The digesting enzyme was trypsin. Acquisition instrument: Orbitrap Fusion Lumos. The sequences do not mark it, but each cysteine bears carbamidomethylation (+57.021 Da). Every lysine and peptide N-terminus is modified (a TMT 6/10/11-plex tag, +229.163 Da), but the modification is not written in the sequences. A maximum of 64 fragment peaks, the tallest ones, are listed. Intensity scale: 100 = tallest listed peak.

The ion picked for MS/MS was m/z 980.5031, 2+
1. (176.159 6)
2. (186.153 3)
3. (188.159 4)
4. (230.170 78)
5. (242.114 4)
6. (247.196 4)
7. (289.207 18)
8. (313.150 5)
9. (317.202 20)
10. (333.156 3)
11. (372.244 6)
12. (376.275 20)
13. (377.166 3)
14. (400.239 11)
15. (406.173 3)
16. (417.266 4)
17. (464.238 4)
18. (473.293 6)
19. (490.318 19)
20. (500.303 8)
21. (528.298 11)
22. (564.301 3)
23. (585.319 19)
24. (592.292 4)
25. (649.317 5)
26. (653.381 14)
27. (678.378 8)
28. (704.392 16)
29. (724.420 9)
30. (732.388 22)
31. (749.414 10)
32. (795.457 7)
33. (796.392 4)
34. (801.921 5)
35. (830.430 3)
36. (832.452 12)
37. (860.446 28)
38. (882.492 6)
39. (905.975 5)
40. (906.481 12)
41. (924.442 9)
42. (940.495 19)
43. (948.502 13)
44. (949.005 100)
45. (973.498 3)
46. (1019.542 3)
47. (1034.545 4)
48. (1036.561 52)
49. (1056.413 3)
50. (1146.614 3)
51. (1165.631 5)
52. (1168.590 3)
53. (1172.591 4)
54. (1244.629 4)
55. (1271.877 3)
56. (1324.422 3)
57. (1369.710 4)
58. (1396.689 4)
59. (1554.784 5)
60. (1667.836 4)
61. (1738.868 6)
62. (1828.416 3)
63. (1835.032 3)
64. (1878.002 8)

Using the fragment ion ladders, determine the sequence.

The precursor ion (m/z 980.5031, charge 2+) has a neutral mass of 1958.992 Da.

y series from the C-terminal end, starting value H2O + H+ (19.018):
y1 376.275: +357.257 = K(+229.16)
y2 490.318: +114.043 = N
y3 653.381: +163.063 = Y
y4 724.420: +71.039 = A
y5 795.457: +71.037 = A
y6 882.492: +87.035 = S
y8 1036.561: +154.069 = perhaps G + P (order unknown)
Last y ion to MH+: 923.44 = a stretch of undetermined residues

b series, reading in from the N-terminus, initial value a proton (1.007):
b1 317.202: +316.195 = S with the terminal +229.16
b2 464.238: +147.036 = M(+15.99)
b3 592.292: +128.054 = Q
b4 649.317: +57.025 = G
b5 796.392: +147.075 = F
b6 924.442: +128.050 = Q

These singly charged ions give only part of the sequence: SM(ox)QGFQ(154.069 Da)SAAYNK.

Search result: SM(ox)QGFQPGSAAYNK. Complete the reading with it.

The gap of 154.069 is PG, calculated 154.074.
Peptide mass: 1958.993 Da (calculated).

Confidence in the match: high, 99%
Explained peaks: 230.170: tag ion, 242.114: int. PGS, 289.207: a1, 313.150: int. PGSA, 317.202: b1, 333.156: int. QGF, 376.275: y1, 400.239: b2-CH4SO, 464.238: b2, 473.293: y2-NH3, 490.318: y2, 528.298: b3-CH4SO, 564.301: a3, 585.319: b4-CH4SO, 592.292: b3, 649.317: b4, 653.381: y3, 724.420: y4, 732.388: b5-CH4SO, 795.457: y5, 796.392: b5, 860.446: b6-CH4SO, 882.492: y6, 924.442: b6, 948.502: parent-CH4SO++, 1019.542: y8-NH3, 1036.561: y8, 1146.614: y9-H2O, 1172.591: b10-CH4SO